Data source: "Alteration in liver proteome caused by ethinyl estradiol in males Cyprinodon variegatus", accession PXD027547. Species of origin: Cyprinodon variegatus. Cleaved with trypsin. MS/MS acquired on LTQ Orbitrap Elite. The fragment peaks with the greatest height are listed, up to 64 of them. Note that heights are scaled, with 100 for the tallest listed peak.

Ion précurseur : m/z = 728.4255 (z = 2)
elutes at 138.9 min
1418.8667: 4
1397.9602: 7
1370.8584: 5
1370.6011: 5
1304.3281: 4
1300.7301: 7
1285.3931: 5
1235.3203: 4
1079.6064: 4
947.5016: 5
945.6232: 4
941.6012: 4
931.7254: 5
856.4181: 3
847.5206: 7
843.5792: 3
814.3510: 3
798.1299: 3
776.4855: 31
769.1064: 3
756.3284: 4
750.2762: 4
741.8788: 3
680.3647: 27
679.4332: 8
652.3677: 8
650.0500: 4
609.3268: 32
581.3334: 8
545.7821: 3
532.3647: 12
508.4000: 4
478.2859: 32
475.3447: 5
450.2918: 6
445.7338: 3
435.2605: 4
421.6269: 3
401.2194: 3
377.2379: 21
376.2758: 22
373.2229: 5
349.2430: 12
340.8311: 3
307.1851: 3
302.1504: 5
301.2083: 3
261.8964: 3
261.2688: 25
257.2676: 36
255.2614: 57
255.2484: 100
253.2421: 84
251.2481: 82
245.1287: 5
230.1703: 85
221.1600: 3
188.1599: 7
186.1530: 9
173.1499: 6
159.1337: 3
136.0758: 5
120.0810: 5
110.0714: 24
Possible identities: {"(+229.16)-FTMAPFGVK(+229.16)": "firm, 99%"}
PTMs: a TMT 6/10/11-plex tag on the N-terminus and a TMT 6/10/11-plex tag on K9 | Error: +0.2 ppm | Explained intensity: 37% | Cleavages seen: 8 of 8 | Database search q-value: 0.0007 | Protein match: Retinol dehydrogenase 7-like (A0A3Q2CP54) | Measured neutral mass: 1454.836 Da | Residues whose order the peaks leave open: none
Assigned peaks:
m/z 120.0810: F immonium
m/z 230.1703: cleaved tag
m/z 302.1504: internal PFG
m/z 349.2430: a1
m/z 376.2758: y1
m/z 377.2379: b1
m/z 401.2194: internal PFGV
m/z 450.2918: a2
m/z 475.3447: y2
m/z 478.2859: b2
m/z 532.3647: y3
m/z 581.3334: a3
m/z 609.3268: b3
m/z 652.3677: a4
m/z 679.4332: y4
m/z 680.3647: b4
m/z 776.4855: y5
m/z 847.5206: y6
m/z 1079.6064: y8